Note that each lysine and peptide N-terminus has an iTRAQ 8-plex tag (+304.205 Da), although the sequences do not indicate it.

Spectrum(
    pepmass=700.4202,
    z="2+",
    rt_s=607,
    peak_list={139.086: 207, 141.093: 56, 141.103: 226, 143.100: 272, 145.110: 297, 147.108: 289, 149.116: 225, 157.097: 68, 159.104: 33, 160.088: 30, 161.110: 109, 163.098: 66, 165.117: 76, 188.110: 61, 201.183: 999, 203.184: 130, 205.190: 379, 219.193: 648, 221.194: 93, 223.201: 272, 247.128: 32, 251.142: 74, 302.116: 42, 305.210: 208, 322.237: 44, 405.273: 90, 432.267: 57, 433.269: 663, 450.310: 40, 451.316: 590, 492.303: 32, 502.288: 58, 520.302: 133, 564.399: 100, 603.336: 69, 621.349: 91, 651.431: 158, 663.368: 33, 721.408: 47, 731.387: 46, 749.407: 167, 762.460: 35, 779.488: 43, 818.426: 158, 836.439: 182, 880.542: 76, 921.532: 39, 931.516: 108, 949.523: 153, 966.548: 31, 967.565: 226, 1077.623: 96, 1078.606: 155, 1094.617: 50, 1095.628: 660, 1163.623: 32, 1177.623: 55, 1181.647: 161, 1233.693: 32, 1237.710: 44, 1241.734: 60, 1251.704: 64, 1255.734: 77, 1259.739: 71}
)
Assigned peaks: cleaved tag 305.21 | a1 405.27 | b1 433.27 | y1 451.32 | a2 492.30 | b2-H2O 502.29 | b2 520.30 | y2 564.40 | b3-H2O 603.34 | b3 621.35 | y3 651.43 | a4 721.41 | b4-H2O 731.39 | b4 749.41 | y4-NH3 762.46 | y4 779.49 | b5-H2O 818.43 | b5 836.44 | y5 880.54 | a6 921.53 | b6-H2O 931.52 | b6 949.52 | y6 967.57
Interpretation: QSTQSIK
Posterior probability: 99%
Chemical formula: C46[13C]14H106N16[15N]2O19
Monoisotopic mass: 1398.8292 Da
Matched intensity: 35%
Backbone bonds with an ion: 6 of 6
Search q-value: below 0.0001
Protein: Neurofilament medium chain a (A0A3Q1HS12)
Measured neutral mass: 1398.826 Da
Residues whose order the peaks leave open: none

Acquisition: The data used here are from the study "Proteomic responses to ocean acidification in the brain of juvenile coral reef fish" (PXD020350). The biological source of the sample is Acanthochromis polyacanthus. Sample details: material: whole brain; time: juvenile, 5 weeks old; extract: protein, tryptic peptides, SCX fractionated; mixed channels: control and elevated CO2 (short-term, long-term, inter-generational) for sensitive and tolerant parental phenotypes. Enzyme: trypsin. Data were collected on Q Exactive HF.